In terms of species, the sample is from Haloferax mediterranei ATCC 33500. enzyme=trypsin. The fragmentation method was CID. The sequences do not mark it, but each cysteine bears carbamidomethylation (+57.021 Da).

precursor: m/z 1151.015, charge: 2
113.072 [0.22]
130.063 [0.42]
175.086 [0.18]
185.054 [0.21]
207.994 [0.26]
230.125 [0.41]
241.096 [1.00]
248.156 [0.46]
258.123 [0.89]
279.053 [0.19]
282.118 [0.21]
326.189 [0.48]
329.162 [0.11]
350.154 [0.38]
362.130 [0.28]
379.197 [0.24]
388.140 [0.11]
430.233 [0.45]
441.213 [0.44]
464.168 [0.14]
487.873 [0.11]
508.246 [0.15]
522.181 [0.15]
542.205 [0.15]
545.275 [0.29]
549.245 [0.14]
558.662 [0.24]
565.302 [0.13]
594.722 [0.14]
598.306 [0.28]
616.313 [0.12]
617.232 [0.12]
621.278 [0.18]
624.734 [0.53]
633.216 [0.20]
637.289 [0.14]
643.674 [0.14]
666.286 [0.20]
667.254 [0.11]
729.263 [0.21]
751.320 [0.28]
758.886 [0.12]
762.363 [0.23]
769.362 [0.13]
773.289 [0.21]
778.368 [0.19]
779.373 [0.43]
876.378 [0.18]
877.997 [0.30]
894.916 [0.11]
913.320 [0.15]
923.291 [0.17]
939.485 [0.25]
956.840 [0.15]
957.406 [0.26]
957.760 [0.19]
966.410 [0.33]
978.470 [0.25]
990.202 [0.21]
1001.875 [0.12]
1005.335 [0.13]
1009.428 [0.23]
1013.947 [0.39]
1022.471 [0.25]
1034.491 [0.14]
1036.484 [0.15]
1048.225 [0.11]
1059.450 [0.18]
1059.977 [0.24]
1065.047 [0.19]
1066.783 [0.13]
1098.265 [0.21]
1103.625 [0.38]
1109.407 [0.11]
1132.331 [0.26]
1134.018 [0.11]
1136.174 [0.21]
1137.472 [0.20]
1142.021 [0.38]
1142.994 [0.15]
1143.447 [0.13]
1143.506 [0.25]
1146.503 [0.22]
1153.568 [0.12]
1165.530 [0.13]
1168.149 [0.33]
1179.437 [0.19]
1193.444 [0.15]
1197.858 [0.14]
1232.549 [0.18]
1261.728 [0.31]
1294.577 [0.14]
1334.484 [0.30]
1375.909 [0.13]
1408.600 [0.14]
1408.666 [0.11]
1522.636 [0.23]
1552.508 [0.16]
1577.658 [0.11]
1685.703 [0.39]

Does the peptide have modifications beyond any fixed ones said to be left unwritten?
No reportable modification.

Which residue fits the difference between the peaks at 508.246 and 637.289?
Subtraction gives 129.043, which matches the residue mass of glutamate (E) (129.043).

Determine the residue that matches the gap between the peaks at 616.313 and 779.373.
They sit 163.060 apart, and that matches tyrosine (Y) (residue mass 163.063).

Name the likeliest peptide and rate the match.
WAISSAYNDEEGVEIEEMTK (0.99)

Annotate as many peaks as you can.
230.125 a2; 248.156 y2; 258.123 b2; 379.197 y3; 508.246 y4; 522.181 int. YNDE; 545.275 b5; 598.306 b6-H2O; 616.313 b6; 637.289 y5; 779.373 b7; 876.378 b8-NH3; 957.406 y17-NH3²⁺; 978.470 y8; 1013.947 y18-NH3²⁺; 1022.471 y18²⁺; 1137.472 b10; 1142.021 precursor-H2O²⁺; 1408.600 y12; 1522.636 y13; 1685.703 y14

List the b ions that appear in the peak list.
b2, b5, b6, b7 and b10.